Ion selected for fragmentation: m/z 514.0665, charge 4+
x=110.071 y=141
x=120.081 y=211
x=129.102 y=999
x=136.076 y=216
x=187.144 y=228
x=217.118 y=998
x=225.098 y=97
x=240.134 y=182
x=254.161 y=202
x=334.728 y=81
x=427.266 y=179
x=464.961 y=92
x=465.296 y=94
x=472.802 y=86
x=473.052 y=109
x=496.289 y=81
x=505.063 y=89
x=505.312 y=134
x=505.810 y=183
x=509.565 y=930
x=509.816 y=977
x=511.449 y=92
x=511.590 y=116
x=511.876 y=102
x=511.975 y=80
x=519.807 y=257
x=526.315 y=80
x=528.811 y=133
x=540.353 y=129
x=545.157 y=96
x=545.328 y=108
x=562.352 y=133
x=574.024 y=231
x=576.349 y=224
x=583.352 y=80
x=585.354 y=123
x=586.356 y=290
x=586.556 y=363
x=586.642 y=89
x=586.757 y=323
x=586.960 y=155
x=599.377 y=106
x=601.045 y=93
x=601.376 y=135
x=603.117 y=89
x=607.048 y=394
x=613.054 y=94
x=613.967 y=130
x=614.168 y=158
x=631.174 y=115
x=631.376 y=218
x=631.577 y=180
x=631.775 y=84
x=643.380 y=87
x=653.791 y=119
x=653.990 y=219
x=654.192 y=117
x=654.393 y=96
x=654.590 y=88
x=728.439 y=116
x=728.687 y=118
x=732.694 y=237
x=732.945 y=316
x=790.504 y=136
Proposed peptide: EKKSRLSNLIKLAQKVPT
Assignment confidence: 90%
Other candidates: none
Mass error: -2.4 ppm; Explained intensity: 36%; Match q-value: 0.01; Source protein: Vitamin D-binding protein (GC, P02774); Position in protein: 228-245; Precursor neutral mass: 2052.237 Da
Assigned peaks:
ion	m/z
y2	217.12
b2-H2O	240.13
AQKV internal	427.27
precursor-H2O++++	509.57
precursor-NH3++++	509.82
b9-H2O++	519.81
b9++	528.81
b10-H2O++	576.35
b10++	585.35
y16+++	599.38
b16+++	613.05
y6	643.38
b13-NH3++	732.95

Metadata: The material is from Homo sapiens. The sample: material: brain tumor tissue; clinical group: medulloblastoma; extract: HLA class II immunoprecipitation (Tü39 and L243). The peptides under study were measured in the absence of a protease digestion step. Spectra were recorded on Orbitrap Fusion Lumos using HCD fragmentation.